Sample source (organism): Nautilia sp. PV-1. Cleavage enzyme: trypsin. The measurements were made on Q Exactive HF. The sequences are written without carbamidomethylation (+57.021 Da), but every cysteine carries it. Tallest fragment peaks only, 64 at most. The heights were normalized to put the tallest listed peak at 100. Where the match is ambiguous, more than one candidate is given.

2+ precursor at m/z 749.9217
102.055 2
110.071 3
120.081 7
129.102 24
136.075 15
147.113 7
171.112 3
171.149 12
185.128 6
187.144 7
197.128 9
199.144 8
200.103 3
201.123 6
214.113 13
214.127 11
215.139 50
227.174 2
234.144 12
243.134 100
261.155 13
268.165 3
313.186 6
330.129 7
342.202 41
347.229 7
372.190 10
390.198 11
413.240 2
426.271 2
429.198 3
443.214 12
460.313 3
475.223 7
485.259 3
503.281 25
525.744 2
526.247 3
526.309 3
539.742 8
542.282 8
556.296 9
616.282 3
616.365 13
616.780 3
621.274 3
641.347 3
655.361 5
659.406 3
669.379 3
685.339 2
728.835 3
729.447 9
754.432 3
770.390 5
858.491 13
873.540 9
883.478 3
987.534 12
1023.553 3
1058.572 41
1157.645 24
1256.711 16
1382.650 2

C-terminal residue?
Lysine (K).

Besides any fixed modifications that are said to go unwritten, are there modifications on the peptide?
No, none.

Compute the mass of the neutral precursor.
That works out to 1497.829 Da: (m/z − 1.00728) × 2.

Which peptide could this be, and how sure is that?
IEVVAEEIIIENK (0.99)

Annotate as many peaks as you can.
[(102.055, "immonium E"), (129.102, "y1-H2O+"), (147.113, "y1+"), (171.112, "internal VA"), (171.149, "internal VV-CO"), (199.144, "internal VV"), (215.139, "a2+"), (227.174, "internal II"), (243.134, "b2+"), (261.155, "y2+"), (330.129, "internal AEE"), (342.202, "b3+"), (372.190, "y3-H2O+"), (390.198, "y3+"), (429.198, "internal VAEE"), (443.214, "internal AEEI"), (485.259, "internal EEII"), (503.281, "y4+"), (616.365, "y5+"), (641.347, "b6+"), (729.447, "y6+"), (770.390, "b7+"), (858.491, "y7+"), (883.478, "b8+"), (987.534, "y8+"), (1058.572, "y9+"), (1157.645, "y10+"), (1256.711, "y11+")]

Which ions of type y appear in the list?
y1, y2, y3, y4, y5, y6, y7, y8, y9, y10 and y11.

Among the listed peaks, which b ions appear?
b2, b3, b6, b7 and b8.

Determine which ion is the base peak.
m/z 243.134 represents b2+, namely the first 2 residues (IE), charge 1+.